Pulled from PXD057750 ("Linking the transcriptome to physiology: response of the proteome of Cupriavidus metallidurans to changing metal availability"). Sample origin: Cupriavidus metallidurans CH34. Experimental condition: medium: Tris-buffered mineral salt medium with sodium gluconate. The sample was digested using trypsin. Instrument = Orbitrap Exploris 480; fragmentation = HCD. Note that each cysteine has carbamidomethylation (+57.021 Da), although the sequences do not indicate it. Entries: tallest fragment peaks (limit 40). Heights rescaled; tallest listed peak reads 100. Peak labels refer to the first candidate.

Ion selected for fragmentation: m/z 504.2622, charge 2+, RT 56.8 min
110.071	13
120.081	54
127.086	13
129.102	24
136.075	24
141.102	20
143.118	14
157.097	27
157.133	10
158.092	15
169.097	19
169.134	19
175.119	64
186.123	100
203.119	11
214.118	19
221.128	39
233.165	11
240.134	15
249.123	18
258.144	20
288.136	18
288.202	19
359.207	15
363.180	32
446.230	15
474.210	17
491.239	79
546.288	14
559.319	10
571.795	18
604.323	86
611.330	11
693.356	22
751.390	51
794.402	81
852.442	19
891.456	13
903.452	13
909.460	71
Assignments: 175.119 y1 +R | 288.202 y2 +L | 546.288 y4 +EE | 693.356 y5 +F | 794.402 y6 +T | 214.118 b2 +NV | 158.092 y1-NH3 | 186.123 a2 | 120.081 Imm-F
Suggested sequence: NVTFEELR, probability 99%
Modified residues: none
Elemental formula: C44H70N12O15
Precursor mass error: +1.5 ppm
Intensity explained: 34%
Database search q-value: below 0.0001
Order not fixed by the main ion series: N1-V2